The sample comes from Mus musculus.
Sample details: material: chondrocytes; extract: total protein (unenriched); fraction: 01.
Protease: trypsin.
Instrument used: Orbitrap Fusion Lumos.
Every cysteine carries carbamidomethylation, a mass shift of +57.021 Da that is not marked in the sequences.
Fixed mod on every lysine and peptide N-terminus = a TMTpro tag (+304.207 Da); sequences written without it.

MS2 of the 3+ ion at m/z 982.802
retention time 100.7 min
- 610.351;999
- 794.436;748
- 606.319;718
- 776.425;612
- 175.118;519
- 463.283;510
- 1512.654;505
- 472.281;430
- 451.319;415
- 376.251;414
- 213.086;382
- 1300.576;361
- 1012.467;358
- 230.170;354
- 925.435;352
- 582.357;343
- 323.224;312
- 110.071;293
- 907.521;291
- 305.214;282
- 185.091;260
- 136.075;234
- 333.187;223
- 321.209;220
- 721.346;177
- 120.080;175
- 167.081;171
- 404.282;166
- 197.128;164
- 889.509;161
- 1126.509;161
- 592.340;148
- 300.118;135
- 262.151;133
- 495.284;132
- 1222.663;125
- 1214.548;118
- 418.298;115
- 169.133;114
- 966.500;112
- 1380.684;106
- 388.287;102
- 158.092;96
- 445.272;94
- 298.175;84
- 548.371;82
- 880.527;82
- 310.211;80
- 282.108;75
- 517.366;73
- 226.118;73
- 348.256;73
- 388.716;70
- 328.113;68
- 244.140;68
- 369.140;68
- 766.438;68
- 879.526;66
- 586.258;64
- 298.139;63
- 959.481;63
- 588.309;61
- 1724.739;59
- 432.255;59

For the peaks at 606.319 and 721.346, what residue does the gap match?
Observed 115.027, residue mass 115.027, matched to aspartate (D).

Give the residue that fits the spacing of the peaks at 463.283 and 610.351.
Taking the difference yields 147.068, in agreement with phenylalanine (F), residue mass 147.068.

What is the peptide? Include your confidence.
{"ASFPSILSDPDPDSSNSGFDSSVASR": "confident, 99%"}

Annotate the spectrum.
120.080 [F immonium] | 158.092 [y1-NH3] | 167.081 [int. PS-H2O] | 175.118 [y1] | 185.091 [int. PS] | 213.086 [int. DP] | 244.140 [y2-H2O] | 262.151 [y2] | 282.108 [int. SDP-H2O] | 298.175 [int. PSI] | 300.118 [int. SDP] | 305.214 [intact tag] | 328.113 [int. DPD] | 333.187 [y3] | 348.256 [a1] | 376.251 [b1] | 432.255 [y4] | 445.272 [b2-H2O] | 463.283 [b2] | 582.357 [a3] | 588.309 [y6-H2O] | 592.340 [b3-H2O] | 606.319 [y6] | 610.351 [b3] | 721.346 [y7] | 766.438 [a5] | 776.425 [b5-H2O] | 794.436 [b5] | 879.526 [a6] | 889.509 [b6-H2O] | 907.521 [b6] | 925.435 [y9] | 1012.467 [y10] | 1126.509 [y11] | 1222.663 [b9] | 1300.576 [y13] | 1512.654 [y15] | 1724.739 [y17]

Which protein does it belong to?
CCR4-NOT transcription complex subunit 11 (Cnot11, Q9CWN7), residues 233 to 258.